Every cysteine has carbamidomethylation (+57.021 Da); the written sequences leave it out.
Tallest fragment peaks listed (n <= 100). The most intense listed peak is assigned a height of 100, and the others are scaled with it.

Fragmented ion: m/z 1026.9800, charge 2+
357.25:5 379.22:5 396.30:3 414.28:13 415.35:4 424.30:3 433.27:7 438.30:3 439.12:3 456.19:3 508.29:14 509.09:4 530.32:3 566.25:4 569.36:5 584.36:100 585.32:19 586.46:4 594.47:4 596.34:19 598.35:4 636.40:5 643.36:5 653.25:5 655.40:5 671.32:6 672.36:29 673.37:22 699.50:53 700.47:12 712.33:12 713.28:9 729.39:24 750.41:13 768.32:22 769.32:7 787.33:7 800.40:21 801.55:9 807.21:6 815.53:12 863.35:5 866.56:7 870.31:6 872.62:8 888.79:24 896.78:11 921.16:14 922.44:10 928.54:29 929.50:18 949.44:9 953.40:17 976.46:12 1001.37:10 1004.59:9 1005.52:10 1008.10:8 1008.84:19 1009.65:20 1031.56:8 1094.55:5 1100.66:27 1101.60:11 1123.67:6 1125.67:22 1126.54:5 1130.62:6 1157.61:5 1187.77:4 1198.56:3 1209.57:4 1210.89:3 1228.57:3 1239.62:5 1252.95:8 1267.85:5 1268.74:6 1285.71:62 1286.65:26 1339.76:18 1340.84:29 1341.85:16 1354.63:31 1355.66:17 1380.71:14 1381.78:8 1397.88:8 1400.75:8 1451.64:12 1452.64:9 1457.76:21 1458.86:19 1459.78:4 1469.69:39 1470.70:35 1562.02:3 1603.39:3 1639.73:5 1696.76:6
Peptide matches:
1. FLYGDGN[Deamidated]GKGDNDN[Deamidated]GLGPLK: 99%
PTMs: deamidation on N7 and deamidation on N14
Formula: C89H133N23O33
Calculated monoisotopic mass: 2051.9436 Da
Mass error: +0.9 ppm
Cleavages seen: 11 of 19
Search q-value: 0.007
Protein: SWI/SNF complex subunit SWI3 (SWI3, P32591)
Location: 574-593
Measured neutral mass: 2051.945 Da
Residues the ladder does not order: F1-Y3, G4-D5, G8-K9, G10-D11, G15-L16, P18-K20
Annotated peaks: 584.36 -> y6; 1285.71 -> y13; 699.50 -> y7; 1469.69 -> b14; 1470.70 -> b14 iso1; 1354.63 -> b13; 928.54 -> y9; 1100.66 -> y11; 1286.65 -> y13 iso1; 729.39 -> y15++; 768.32 -> b7; 1125.67 -> b11; 1457.76 -> y15; 1458.86 -> y15 iso1; 585.32 -> y6 iso1; 596.34 -> b5; 929.50 -> y9 iso1; 1355.66 -> b13 iso1; 953.40 -> b9 or y19++; 750.41 -> b7-H2O; 414.28 -> y4; 700.47 -> y7 iso1; 1451.64 -> b14-H2O; 815.53 -> y17++; 1101.60 -> y11 iso1; 1400.75 -> y14; 769.32 -> b7 iso1; 1268.74 -> y13-NH3; 1696.76 -> b17; 643.36 -> y13++; 653.25 -> b6; 1639.73 -> b16; 1239.62 -> b12; 1126.54 -> b11 iso1; 357.25 -> y3; 415.35 -> y4 iso1; 424.30 -> b3

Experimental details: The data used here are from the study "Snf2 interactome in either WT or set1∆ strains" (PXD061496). This sample is of Saccharomyces cerevisiae origin. The sample: material: Snf2-GFP affinity purification; extract: GFP nanobody pull-down, in-gel trypsin digest. Proteolysis: trypsin. The mass spectrometer was Orbitrap Fusion. Fragments were measured at unit resolution, so match them within 0.5 m/z.